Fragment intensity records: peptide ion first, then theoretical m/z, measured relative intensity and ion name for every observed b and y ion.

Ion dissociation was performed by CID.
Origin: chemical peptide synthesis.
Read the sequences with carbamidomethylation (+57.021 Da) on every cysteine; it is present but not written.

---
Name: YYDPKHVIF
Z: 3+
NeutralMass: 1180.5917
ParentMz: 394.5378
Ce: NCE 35
peaks:
- mz: 166.086
  intensity: 26
  ion: "y1+"
- mz: 279.170
  intensity: 2
  ion: "y2+"
- mz: 327.134
  intensity: 6
  ion: "b2+"
- mz: 334.158
  intensity: 1
  ion: "b5++"
- mz: 370.726
  intensity: 100
  ion: "y6++"
- mz: 378.239
  intensity: 1
  ion: "y3+"
- mz: 428.240
  intensity: 9
  ion: "y7++"
- mz: 442.161
  intensity: 48
  ion: "b3+"
- mz: 452.222
  intensity: 7
  ion: "b7++"
- mz: 508.764
  intensity: 21
  ion: "b8++"
- mz: 509.771
  intensity: 18
  ion: "y8++"
- mz: 515.298
  intensity: 1
  ion: "y4+"
- mz: 539.214
  intensity: 1
  ion: "b4+"
- mz: 643.393
  intensity: 1
  ion: "y5+"
- mz: 667.309
  intensity: 1
  ion: "b5+"
- mz: 740.445
  intensity: 1
  ion: "y6+"
- mz: 804.367
  intensity: 1
  ion: "b6+"
- mz: 855.472
  intensity: 1
  ion: "y7+"
- mz: 903.436
  intensity: 1
  ion: "b7+"

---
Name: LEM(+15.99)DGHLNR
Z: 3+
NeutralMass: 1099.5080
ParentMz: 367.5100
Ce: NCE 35
peaks:
- mz: 145.085
  intensity: 1
  ion: "y2++"
- mz: 175.119
  intensity: 1
  ion: "y1+"
- mz: 201.627
  intensity: 1
  ion: "y3++"
- mz: 243.134
  intensity: 18
  ion: "b2+"
- mz: 270.156
  intensity: 2
  ion: "y4++"
- mz: 289.162
  intensity: 4
  ion: "y2+"
- mz: 298.667
  intensity: 15
  ion: "y5++"
- mz: 350.142
  intensity: 7
  ion: "b6++"
- mz: 356.180
  intensity: 25
  ion: "y6++"
- mz: 390.169
  intensity: 1
  ion: "b3+"
- mz: 402.246
  intensity: 6
  ion: "y3+"
- mz: 406.684
  intensity: 1
  ion: "b7++"
- mz: 429.698
  intensity: 100
  ion: "y7++"
- mz: 463.705
  intensity: 4
  ion: "b8++"
- mz: 494.219
  intensity: 41
  ion: "y8++"
- mz: 505.196
  intensity: 3
  ion: "b4+"
- mz: 539.305
  intensity: 1
  ion: "y4+"
- mz: 562.218
  intensity: 1
  ion: "b5+"
- mz: 596.326
  intensity: 2
  ion: "y5+"
- mz: 699.277
  intensity: 1
  ion: "b6+"
- mz: 711.353
  intensity: 2
  ion: "y6+"

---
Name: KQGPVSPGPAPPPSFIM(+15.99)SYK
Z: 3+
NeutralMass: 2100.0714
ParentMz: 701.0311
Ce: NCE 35
peaks:
- mz: 257.161
  intensity: 1
  ion: "b2+"
- mz: 299.171
  intensity: 1
  ion: "b6++"
- mz: 310.176
  intensity: 1
  ion: "y2+"
- mz: 314.182
  intensity: 1
  ion: "b3+"
- mz: 329.167
  intensity: 1
  ion: "y5++"
- mz: 347.698
  intensity: 1
  ion: "b7++"
- mz: 397.208
  intensity: 1
  ion: "y3+"
- mz: 402.702
  intensity: 1
  ion: "y6++"
- mz: 411.235
  intensity: 1
  ion: "b4+"
- mz: 424.735
  intensity: 1
  ion: "b9++"
- mz: 446.218
  intensity: 4
  ion: "y7++"
- mz: 460.253
  intensity: 19
  ion: "b10++"
- mz: 494.744
  intensity: 3
  ion: "y8++"
- mz: 508.780
  intensity: 11
  ion: "b11++"
- mz: 510.303
  intensity: 4
  ion: "b5+"
- mz: 543.270
  intensity: 4
  ion: "y9++"
- mz: 544.244
  intensity: 1
  ion: "y4+"
- mz: 557.306
  intensity: 2
  ion: "b12++"
- mz: 591.797
  intensity: 100
  ion: "y10++"
- mz: 597.336
  intensity: 6
  ion: "b6+"
- mz: 657.328
  intensity: 1
  ion: "y5+"
- mz: 675.842
  intensity: 5
  ion: "y12++"
- mz: 694.388
  intensity: 1
  ion: "b7+"
- mz: 751.410
  intensity: 4
  ion: "b8+"
- mz: 752.879
  intensity: 11
  ion: "y14++"
- mz: 779.425
  intensity: 1
  ion: "b16++"
- mz: 796.395
  intensity: 4
  ion: "y15++"
- mz: 804.396
  intensity: 1
  ion: "y6+"
- mz: 845.929
  intensity: 1
  ion: "y16++"
- mz: 848.462
  intensity: 1
  ion: "b9+"
- mz: 891.428
  intensity: 1
  ion: "y7+"
- mz: 894.455
  intensity: 1
  ion: "y17++"
- mz: 919.500
  intensity: 71
  ion: "b10+"
- mz: 922.966
  intensity: 2
  ion: "y18++"
- mz: 977.990
  intensity: 1
  ion: "b19++"
- mz: 986.995
  intensity: 1
  ion: "y19++"
- mz: 988.481
  intensity: 4
  ion: "y8+"
- mz: 1016.552
  intensity: 1
  ion: "b11+"
- mz: 1085.534
  intensity: 12
  ion: "y9+"
- mz: 1182.586
  intensity: 16
  ion: "y10+"
- mz: 1253.623
  intensity: 1
  ion: "y11+"
- mz: 1350.676
  intensity: 1
  ion: "y12+"

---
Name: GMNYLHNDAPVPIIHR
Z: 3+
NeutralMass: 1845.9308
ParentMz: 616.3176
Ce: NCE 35
peaks:
- mz: 175.119
  intensity: 1
  ion: "y1+"
- mz: 189.069
  intensity: 1
  ion: "b2+"
- mz: 213.135
  intensity: 1
  ion: "y3++"
- mz: 269.677
  intensity: 1
  ion: "y4++"
- mz: 303.112
  intensity: 1
  ion: "b3+"
- mz: 312.178
  intensity: 3
  ion: "y2+"
- mz: 318.203
  intensity: 33
  ion: "y5++"
- mz: 367.737
  intensity: 1
  ion: "y6++"
- mz: 416.264
  intensity: 11
  ion: "y7++"
- mz: 425.262
  intensity: 11
  ion: "y3+"
- mz: 451.782
  intensity: 58
  ion: "y8++"
- mz: 466.175
  intensity: 3
  ion: "b4+"
- mz: 473.198
  intensity: 1
  ion: "b8++"
- mz: 508.716
  intensity: 10
  ion: "b9++"
- mz: 538.346
  intensity: 5
  ion: "y4+"
- mz: 557.243
  intensity: 24
  ion: "b10++"
- mz: 566.317
  intensity: 2
  ion: "y10++"
- mz: 579.260
  intensity: 2
  ion: "b5+"
- mz: 606.777
  intensity: 36
  ion: "b11++"
- mz: 634.847
  intensity: 3
  ion: "y11++"
- mz: 635.399
  intensity: 100
  ion: "y5+"
- mz: 655.303
  intensity: 2
  ion: "b12++"
- mz: 691.389
  intensity: 5
  ion: "y12++"
- mz: 711.845
  intensity: 2
  ion: "b13++"
- mz: 716.318
  intensity: 2
  ion: "b6+"
- mz: 734.467
  intensity: 5
  ion: "y6+"
- mz: 768.387
  intensity: 1
  ion: "b14++"
- mz: 772.920
  intensity: 2
  ion: "y13++"
- mz: 829.942
  intensity: 10
  ion: "y14++"
- mz: 830.361
  intensity: 10
  ion: "b7+"
- mz: 831.520
  intensity: 19
  ion: "y7+"
- mz: 836.917
  intensity: 5
  ion: "b15++"
- mz: 902.557
  intensity: 1
  ion: "y8+"
- mz: 945.388
  intensity: 34
  ion: "b8+"
- mz: 1016.425
  intensity: 20
  ion: "b9+"
- mz: 1017.584
  intensity: 12
  ion: "y9+"
- mz: 1113.478
  intensity: 1
  ion: "b10+"
- mz: 1131.627
  intensity: 1
  ion: "y10+"
- mz: 1212.547
  intensity: 15
  ion: "b11+"

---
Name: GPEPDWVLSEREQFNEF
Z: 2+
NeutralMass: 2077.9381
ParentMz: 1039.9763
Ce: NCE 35
peaks:
- mz: 295.129
  intensity: 1
  ion: "y2+"
- mz: 381.177
  intensity: 2
  ion: "b4+"
- mz: 409.172
  intensity: 5
  ion: "y3+"
- mz: 496.204
  intensity: 15
  ion: "b5+"
- mz: 556.240
  intensity: 8
  ion: "y4+"
- mz: 593.262
  intensity: 1
  ion: "y9++"
- mz: 682.283
  intensity: 12
  ion: "b6+"
- mz: 684.299
  intensity: 6
  ion: "y5+"
- mz: 698.331
  intensity: 3
  ion: "b12++"
- mz: 699.338
  intensity: 2
  ion: "y11++"
- mz: 762.360
  intensity: 4
  ion: "b13++"
- mz: 781.352
  intensity: 28
  ion: "b7+"
- mz: 792.378
  intensity: 3
  ion: "y12++"
- mz: 813.341
  intensity: 3
  ion: "y6+"
- mz: 835.894
  intensity: 10
  ion: "b14++"
- mz: 892.916
  intensity: 23
  ion: "b15++"
- mz: 894.436
  intensity: 34
  ion: "b8+"
- mz: 898.418
  intensity: 92
  ion: "y14++"
- mz: 957.437
  intensity: 83
  ion: "b16++"
- mz: 962.939
  intensity: 3
  ion: "y15++"
- mz: 969.442
  intensity: 39
  ion: "y7+"
- mz: 981.468
  intensity: 8
  ion: "b9+"
- mz: 1011.466
  intensity: 5
  ion: "y16++"
- mz: 1098.485
  intensity: 24
  ion: "y8+"
- mz: 1110.510
  intensity: 11
  ion: "b10+"
- mz: 1185.517
  intensity: 100
  ion: "y9+"
- mz: 1266.611
  intensity: 18
  ion: "b11+"
- mz: 1298.601
  intensity: 97
  ion: "y10+"
- mz: 1395.654
  intensity: 22
  ion: "b12+"
- mz: 1397.670
  intensity: 43
  ion: "y11+"
- mz: 1523.713
  intensity: 36
  ion: "b13+"
- mz: 1583.749
  intensity: 45
  ion: "y12+"
- mz: 1670.781
  intensity: 22
  ion: "b14+"
- mz: 1698.776
  intensity: 4
  ion: "y13+"
- mz: 1784.824
  intensity: 2
  ion: "b15+"
- mz: 1795.829
  intensity: 22
  ion: "y14+"
- mz: 1913.866
  intensity: 1
  ion: "b16+"
- mz: 1924.871
  intensity: 3
  ion: "y15+"

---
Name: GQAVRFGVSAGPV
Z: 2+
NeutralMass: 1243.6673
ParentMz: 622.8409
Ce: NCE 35
peaks:
- mz: 186.087
  intensity: 3
  ion: "b2+"
- mz: 215.139
  intensity: 38
  ion: "y2+"
- mz: 257.124
  intensity: 8
  ion: "b3+"
- mz: 272.160
  intensity: 39
  ion: "y3+"
- mz: 330.185
  intensity: 1
  ion: "b6++"
- mz: 343.198
  intensity: 10
  ion: "y4+"
- mz: 356.193
  intensity: 4
  ion: "b4+"
- mz: 408.230
  intensity: 1
  ion: "b8++"
- mz: 430.230
  intensity: 48
  ion: "y5+"
- mz: 445.248
  intensity: 1
  ion: "y9++"
- mz: 487.264
  intensity: 2
  ion: "b10++"
- mz: 494.782
  intensity: 1
  ion: "y10++"
- mz: 512.294
  intensity: 30
  ion: "b5+"
- mz: 515.775
  intensity: 7
  ion: "b11++"
- mz: 529.298
  intensity: 11
  ion: "y6+"
- mz: 530.301
  intensity: 12
  ion: "y11++"
- mz: 564.301
  intensity: 25
  ion: "b12++"
- mz: 586.320
  intensity: 12
  ion: "y7+"
- mz: 594.330
  intensity: 7
  ion: "y12++"
- mz: 659.362
  intensity: 16
  ion: "b6+"
- mz: 716.384
  intensity: 14
  ion: "b7+"
- mz: 733.388
  intensity: 28
  ion: "y8+"
- mz: 815.452
  intensity: 100
  ion: "b8+"
- mz: 889.489
  intensity: 27
  ion: "y9+"
- mz: 902.484
  intensity: 28
  ion: "b9+"
- mz: 973.521
  intensity: 87
  ion: "b10+"
- mz: 988.557
  intensity: 13
  ion: "y10+"
- mz: 1030.543
  intensity: 71
  ion: "b11+"
- mz: 1059.595
  intensity: 16
  ion: "y11+"
- mz: 1127.596
  intensity: 1
  ion: "b12+"

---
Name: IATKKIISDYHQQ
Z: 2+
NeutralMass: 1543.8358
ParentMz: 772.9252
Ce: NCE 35
peaks:
- mz: 275.135
  intensity: 5
  ion: "y2+"
- mz: 286.176
  intensity: 2
  ion: "b3+"
- mz: 328.229
  intensity: 1
  ion: "b6++"
- mz: 389.162
  intensity: 3
  ion: "y6++"
- mz: 412.194
  intensity: 8
  ion: "y3+"
- mz: 414.271
  intensity: 6
  ion: "b4+"
- mz: 428.287
  intensity: 1
  ion: "b8++"
- mz: 502.246
  intensity: 2
  ion: "y8++"
- mz: 542.366
  intensity: 15
  ion: "b5+"
- mz: 566.293
  intensity: 4
  ion: "y9++"
- mz: 567.332
  intensity: 1
  ion: "b10++"
- mz: 575.257
  intensity: 48
  ion: "y4+"
- mz: 630.341
  intensity: 13
  ion: "y10++"
- mz: 635.861
  intensity: 12
  ion: "b11++"
- mz: 655.450
  intensity: 26
  ion: "b6+"
- mz: 680.865
  intensity: 31
  ion: "y11++"
- mz: 690.284
  intensity: 9
  ion: "y5+"
- mz: 699.891
  intensity: 100
  ion: "b12++"
- mz: 716.383
  intensity: 7
  ion: "y12++"
- mz: 768.534
  intensity: 1
  ion: "b7+"
- mz: 777.316
  intensity: 1
  ion: "y6+"
- mz: 855.566
  intensity: 10
  ion: "b8+"
- mz: 890.400
  intensity: 29
  ion: "y7+"
- mz: 970.593
  intensity: 59
  ion: "b9+"
- mz: 1003.484
  intensity: 29
  ion: "y8+"
- mz: 1131.579
  intensity: 21
  ion: "y9+"
- mz: 1133.656
  intensity: 14
  ion: "b10+"
- mz: 1259.674
  intensity: 1
  ion: "y10+"
- mz: 1270.715
  intensity: 17
  ion: "b11+"
- mz: 1360.722
  intensity: 1
  ion: "y11+"
- mz: 1398.774
  intensity: 2
  ion: "b12+"

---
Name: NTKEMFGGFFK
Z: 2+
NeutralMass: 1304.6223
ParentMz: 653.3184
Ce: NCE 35
peaks:
- mz: 216.098
  intensity: 4
  ion: "b2+"
- mz: 294.181
  intensity: 7
  ion: "y2+"
- mz: 302.642
  intensity: 1
  ion: "b5++"
- mz: 344.193
  intensity: 4
  ion: "b3+"
- mz: 376.176
  intensity: 1
  ion: "b6++"
- mz: 404.687
  intensity: 1
  ion: "b7++"
- mz: 417.204
  intensity: 1
  ion: "y7++"
- mz: 433.197
  intensity: 1
  ion: "b8++"
- mz: 441.250
  intensity: 3
  ion: "y3+"
- mz: 473.235
  intensity: 14
  ion: "b4+"
- mz: 498.271
  intensity: 6
  ion: "y4+"
- mz: 545.773
  intensity: 82
  ion: "y9++"
- mz: 555.293
  intensity: 22
  ion: "y5+"
- mz: 580.266
  intensity: 1
  ion: "b10++"
- mz: 596.297
  intensity: 35
  ion: "y10++"
- mz: 604.276
  intensity: 8
  ion: "b5+"
- mz: 702.361
  intensity: 29
  ion: "y6+"
- mz: 751.344
  intensity: 7
  ion: "b6+"
- mz: 808.366
  intensity: 2
  ion: "b7+"
- mz: 833.401
  intensity: 52
  ion: "y7+"
- mz: 865.387
  intensity: 3
  ion: "b8+"
- mz: 962.444
  intensity: 100
  ion: "y8+"
- mz: 1012.456
  intensity: 9
  ion: "b9+"
- mz: 1090.539
  intensity: 26
  ion: "y9+"
- mz: 1159.524
  intensity: 10
  ion: "b10+"
- mz: 1191.587
  intensity: 1
  ion: "y10+"

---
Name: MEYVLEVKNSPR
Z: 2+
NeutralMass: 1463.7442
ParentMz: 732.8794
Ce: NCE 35
peaks:
- mz: 261.090
  intensity: 19
  ion: "b2+"
- mz: 272.172
  intensity: 6
  ion: "y2+"
- mz: 350.709
  intensity: 1
  ion: "y6++"
- mz: 359.204
  intensity: 11
  ion: "y3+"
- mz: 415.230
  intensity: 1
  ion: "y7++"
- mz: 424.154
  intensity: 45
  ion: "b3+"
- mz: 471.772
  intensity: 12
  ion: "y8++"
- mz: 473.247
  intensity: 45
  ion: "y4+"
- mz: 521.306
  intensity: 11
  ion: "y9++"
- mz: 523.222
  intensity: 14
  ion: "b4+"
- mz: 597.297
  intensity: 1
  ion: "b10++"
- mz: 601.342
  intensity: 58
  ion: "y5+"
- mz: 602.838
  intensity: 65
  ion: "y10++"
- mz: 636.306
  intensity: 8
  ion: "b5+"
- mz: 667.359
  intensity: 13
  ion: "y11++"
- mz: 700.410
  intensity: 100
  ion: "y6+"
- mz: 765.349
  intensity: 14
  ion: "b6+"
- mz: 829.453
  intensity: 79
  ion: "y7+"
- mz: 864.417
  intensity: 13
  ion: "b7+"
- mz: 942.537
  intensity: 93
  ion: "y8+"
- mz: 992.512
  intensity: 2
  ion: "b8+"
- mz: 1041.605
  intensity: 21
  ion: "y9+"
- mz: 1106.555
  intensity: 7
  ion: "b9+"
- mz: 1193.587
  intensity: 5
  ion: "b10+"
- mz: 1204.668
  intensity: 13
  ion: "y10+"
- mz: 1290.640
  intensity: 1
  ion: "b11+"
- mz: 1333.711
  intensity: 1
  ion: "y11+"